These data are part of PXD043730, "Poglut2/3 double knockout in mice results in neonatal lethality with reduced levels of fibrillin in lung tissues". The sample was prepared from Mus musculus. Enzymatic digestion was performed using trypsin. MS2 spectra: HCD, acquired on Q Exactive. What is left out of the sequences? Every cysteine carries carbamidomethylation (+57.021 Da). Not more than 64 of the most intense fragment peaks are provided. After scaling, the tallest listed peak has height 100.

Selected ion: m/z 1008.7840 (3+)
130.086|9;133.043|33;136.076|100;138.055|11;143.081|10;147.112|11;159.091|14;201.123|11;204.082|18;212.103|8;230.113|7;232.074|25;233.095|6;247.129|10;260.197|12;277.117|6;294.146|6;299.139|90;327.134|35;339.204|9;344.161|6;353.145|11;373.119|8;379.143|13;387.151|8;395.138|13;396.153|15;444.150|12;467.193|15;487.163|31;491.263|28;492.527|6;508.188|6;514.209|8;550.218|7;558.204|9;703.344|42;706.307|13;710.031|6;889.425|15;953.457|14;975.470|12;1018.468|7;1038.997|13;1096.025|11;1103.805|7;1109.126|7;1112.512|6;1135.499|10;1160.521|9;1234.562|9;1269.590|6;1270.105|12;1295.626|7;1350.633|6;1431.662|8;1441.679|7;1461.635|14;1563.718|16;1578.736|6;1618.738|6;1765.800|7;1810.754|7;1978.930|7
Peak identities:
y1	147.112
y2	260.197
y4	491.263
y6	703.344
y7	889.425
y8	1018.468
y13	1563.718
y15^2	953.457
y18^2	1096.025
y19^2	1160.521
y21^2	1269.590
b2	327.134
b3	487.163
b4	558.204
b11	1461.635
y1-17	130.086
a2	299.139
internal CA-28	204.082
internal CA	232.074
internal FE	277.117
internal PDC	373.119
internal CAF	379.143
internal YCA	395.138
internal CAFE	508.188
immonium C(cam)	133.043
immonium Y	136.076
immonium W	159.091
Sequence: YYCAFEDGIWRPPYSTEWPDCAIK
ID confidence: very strong, 99%
PTMs: only the fixed ones | Monoisotopic mass: 3023.3259 Da | Precursor error: +1.4 ppm | Matched intensity: 65% | Protein's organism: Mus musculus | Neutral mass: 3023.330 Da | Residues whose order the peaks leave open: D7-I9, W10-R11, P12-T16, P19-D20, C21-A22